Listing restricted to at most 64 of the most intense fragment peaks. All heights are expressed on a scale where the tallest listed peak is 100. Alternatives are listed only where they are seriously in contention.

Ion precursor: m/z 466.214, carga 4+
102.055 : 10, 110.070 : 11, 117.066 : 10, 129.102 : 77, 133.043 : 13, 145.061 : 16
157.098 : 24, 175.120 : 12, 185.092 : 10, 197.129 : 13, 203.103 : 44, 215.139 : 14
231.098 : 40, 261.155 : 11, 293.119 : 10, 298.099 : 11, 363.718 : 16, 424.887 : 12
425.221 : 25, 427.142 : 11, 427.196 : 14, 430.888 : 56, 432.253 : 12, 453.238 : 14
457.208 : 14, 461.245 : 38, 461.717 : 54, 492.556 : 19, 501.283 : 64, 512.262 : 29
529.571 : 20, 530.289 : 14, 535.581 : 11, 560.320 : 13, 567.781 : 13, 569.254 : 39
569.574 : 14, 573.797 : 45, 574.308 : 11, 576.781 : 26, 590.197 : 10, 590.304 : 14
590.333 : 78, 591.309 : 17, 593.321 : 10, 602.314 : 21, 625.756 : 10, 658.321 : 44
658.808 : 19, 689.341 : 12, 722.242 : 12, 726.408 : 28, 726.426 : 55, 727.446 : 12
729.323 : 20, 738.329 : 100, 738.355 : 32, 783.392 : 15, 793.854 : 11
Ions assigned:
738.329: y11++
129.102: a2+
501.283: y4+
726.426: y6+
461.717: precursor-H2O++++
203.103: internal TE-CO
658.321: y10++
231.098: internal TE
569.254: y13+++
512.262: y8++
576.781: y9++
157.098: b2+
729.323: y11-H2O++
492.556: y11+++
363.718: y6++
427.196: y13++++
133.043: imm(C(cam))
567.781: y9-H2O++
432.253: y7++
175.120: y1+
793.854: y12-H2O++
427.142: internal EC[Carbamidomethyl]H
110.070: imm(H)
298.099: internal C[Carbamidomethyl]H
102.055: imm(E)
Top hit: GVTEC[Carbamidomethyl]YEC[Carbamidomethyl]HPKPTQR [99%]
Modified residues: carbamidomethylation on C5 and carbamidomethylation on C8; Calculated mass: 1860.8247 Da; Share of listed intensity explained: 54%; Protein: SUMO-activating enzyme subunit 2 (UBA2, Q9UBT2); Residues the ladder does not order: G1-V2, T3-E4, P10-K11, P12-Q14

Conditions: This sample is of Homo sapiens origin. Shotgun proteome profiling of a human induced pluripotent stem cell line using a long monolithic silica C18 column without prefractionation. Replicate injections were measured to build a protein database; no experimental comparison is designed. Tryptic peptides from 4 µg cell lysate, injected onto 2 m monolithic silica C18 capillary column (100 µm i.d.), 8 h gradient at 500 nL/min, TripleTOF 5600. Sample conditions: material: induced pluripotent stem cells; strain: 32R1-P32. Digestion: trypsin. Instrument: TripleTOF 5600.